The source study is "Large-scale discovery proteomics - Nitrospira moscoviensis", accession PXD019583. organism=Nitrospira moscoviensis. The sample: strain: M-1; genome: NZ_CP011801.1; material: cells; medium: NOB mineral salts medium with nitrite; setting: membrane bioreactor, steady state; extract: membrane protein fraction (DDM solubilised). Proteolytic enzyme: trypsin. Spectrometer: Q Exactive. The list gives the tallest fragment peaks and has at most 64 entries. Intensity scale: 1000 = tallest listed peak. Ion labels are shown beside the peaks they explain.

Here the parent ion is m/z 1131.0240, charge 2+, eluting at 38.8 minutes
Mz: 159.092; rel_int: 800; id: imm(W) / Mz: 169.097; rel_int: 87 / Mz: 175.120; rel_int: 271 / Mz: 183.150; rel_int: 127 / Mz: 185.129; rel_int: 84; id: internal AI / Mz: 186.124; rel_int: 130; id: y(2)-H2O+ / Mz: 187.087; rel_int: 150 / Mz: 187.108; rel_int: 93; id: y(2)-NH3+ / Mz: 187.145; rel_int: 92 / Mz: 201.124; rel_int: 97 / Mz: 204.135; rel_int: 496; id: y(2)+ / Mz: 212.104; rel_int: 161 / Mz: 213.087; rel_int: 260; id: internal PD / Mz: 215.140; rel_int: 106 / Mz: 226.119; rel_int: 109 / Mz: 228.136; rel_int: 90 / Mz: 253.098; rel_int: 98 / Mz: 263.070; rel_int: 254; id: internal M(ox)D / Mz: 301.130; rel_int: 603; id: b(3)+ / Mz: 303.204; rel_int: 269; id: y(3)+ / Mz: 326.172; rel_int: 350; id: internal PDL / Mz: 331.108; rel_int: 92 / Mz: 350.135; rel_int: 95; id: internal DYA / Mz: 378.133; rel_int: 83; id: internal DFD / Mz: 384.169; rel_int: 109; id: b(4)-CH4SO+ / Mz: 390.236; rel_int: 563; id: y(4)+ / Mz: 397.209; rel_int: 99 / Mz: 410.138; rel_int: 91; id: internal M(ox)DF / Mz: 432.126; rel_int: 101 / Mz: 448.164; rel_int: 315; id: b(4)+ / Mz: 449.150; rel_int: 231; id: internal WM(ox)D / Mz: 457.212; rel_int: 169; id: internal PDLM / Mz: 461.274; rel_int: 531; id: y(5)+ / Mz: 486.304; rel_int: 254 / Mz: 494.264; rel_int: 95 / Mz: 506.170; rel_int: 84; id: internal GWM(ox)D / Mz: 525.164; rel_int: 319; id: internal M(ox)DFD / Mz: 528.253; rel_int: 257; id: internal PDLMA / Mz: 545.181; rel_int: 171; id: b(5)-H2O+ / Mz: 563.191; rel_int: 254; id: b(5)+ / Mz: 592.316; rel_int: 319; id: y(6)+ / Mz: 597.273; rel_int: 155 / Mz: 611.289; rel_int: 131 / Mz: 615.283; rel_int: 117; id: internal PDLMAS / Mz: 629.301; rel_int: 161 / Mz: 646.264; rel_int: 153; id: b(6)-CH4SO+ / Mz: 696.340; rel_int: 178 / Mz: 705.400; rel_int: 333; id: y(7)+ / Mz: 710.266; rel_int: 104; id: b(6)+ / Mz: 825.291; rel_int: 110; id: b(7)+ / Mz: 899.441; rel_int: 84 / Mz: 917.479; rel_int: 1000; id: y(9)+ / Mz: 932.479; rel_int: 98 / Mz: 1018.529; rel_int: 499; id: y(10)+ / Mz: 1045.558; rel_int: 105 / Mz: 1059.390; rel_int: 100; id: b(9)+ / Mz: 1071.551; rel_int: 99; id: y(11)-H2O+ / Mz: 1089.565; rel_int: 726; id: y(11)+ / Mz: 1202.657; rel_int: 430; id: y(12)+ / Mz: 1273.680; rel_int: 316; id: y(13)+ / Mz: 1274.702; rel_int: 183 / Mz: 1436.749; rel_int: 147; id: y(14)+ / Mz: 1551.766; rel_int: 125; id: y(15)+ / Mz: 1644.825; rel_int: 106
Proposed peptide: GGWM(ox)DFDYAIATPDLMASVGK
Conf.: 0.99
Modifications: oxidation on M4; Elemental formula: C101H149N23O32S2; Precursor error: +6.8 ppm; Backbone bonds with an ion: 16 of 20; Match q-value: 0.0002; From protein: Large ribosomal subunit protein uL1 (rplA, A0A0K2G9K8); Residues: 102-122; Species: Nitrospira moscoviensis; Precursor neutral mass: 2260.033 Da; Order not fixed by the main ion series: G1-W3, P13-D14, G20-K21